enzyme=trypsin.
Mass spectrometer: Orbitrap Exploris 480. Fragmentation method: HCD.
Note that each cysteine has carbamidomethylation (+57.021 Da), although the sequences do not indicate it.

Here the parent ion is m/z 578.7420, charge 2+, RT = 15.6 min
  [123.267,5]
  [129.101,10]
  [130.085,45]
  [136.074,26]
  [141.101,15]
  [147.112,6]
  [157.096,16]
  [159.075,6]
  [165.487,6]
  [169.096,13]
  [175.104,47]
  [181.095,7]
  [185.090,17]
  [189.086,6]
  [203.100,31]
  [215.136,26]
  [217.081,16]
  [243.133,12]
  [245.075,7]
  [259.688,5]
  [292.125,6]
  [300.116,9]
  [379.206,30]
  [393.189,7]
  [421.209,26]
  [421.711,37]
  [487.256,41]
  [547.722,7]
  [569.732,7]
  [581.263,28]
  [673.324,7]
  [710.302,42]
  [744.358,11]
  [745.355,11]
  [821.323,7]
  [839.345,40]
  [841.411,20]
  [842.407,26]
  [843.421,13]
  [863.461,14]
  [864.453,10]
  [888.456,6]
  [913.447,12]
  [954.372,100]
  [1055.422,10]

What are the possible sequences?
TTDEESDGFR
Confidence: 99%
Next best: -

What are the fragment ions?
175.104 a2, 185.090 b2-H2O, 203.100 b2, 300.116 b3-H2O, 379.206 y3, 569.732 parent-H2O++, 581.263 y5, 710.302 y6, 821.323 y7-H2O, 839.345 y7, 954.372 y8, 1055.422 y9

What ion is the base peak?
m/z 954.372 corresponds to y8, i.e. the last 8 residues (DEESDGFR), charge 1+.

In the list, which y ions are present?
y3, y5, y6, y7, y8 and y9.

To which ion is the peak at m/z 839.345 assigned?
Ion y7 is the peak at m/z 839.345: the last 7 residues (EESDGFR), charge 1+.

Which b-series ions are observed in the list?
b2.